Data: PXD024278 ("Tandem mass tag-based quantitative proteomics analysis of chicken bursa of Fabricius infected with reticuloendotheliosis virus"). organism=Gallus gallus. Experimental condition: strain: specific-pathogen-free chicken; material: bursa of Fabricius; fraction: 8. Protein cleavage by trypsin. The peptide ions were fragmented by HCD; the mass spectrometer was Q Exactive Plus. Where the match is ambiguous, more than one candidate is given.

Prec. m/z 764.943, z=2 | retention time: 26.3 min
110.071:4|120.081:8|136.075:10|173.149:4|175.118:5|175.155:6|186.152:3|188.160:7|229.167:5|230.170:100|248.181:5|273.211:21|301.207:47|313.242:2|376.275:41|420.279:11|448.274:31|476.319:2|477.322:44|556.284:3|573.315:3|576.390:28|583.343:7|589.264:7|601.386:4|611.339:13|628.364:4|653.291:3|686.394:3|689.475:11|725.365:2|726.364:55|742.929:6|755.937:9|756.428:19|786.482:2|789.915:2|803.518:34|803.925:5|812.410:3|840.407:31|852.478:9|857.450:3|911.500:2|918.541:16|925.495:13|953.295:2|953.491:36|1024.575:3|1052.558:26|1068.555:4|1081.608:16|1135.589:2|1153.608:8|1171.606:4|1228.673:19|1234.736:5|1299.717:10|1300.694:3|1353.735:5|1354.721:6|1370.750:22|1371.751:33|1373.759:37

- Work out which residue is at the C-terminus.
  Lysine, symbol K.

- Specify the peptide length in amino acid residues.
  Its length is 9 residues.

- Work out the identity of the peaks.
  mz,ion
376.275,y1 +K(+229.16)
477.322,y2 +T
576.390,y3 +V
689.475,y4 +L
803.518,y5 +N
918.541,y6 +D
1081.608,y7 +Y
1228.673,y8 +F
301.207,b1 +(+229.16)-A
448.274,b2 +F
611.339,b3 +Y
726.364,b4 +D
840.407,b5 +N
953.491,b6 +L
1052.558,b7 +V
1153.608,b8 +T
1135.589,b8-H2O
273.211,a1
420.279,a2
583.343,a3
812.410,a5
925.495,a6
755.937,parent-H2O^2
756.428,parent-NH3^2
120.081,F immonium
136.075,Y immonium
230.170,tag ion

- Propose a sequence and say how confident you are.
  (+229.16)-AFYDNLVTK(+229.16) (99%)

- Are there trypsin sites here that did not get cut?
  No missed cleavages.

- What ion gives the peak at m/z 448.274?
  What appears at m/z 448.274 is b2, namely the first 2 residues (AF), charge 1+.

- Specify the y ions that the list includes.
  y1, y2, y3, y4, y5, y6, y7 and y8.

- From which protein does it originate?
  5'-nucleotidase, cytosolic IB (NT5C1B, F1NV37), residues 31 to 39.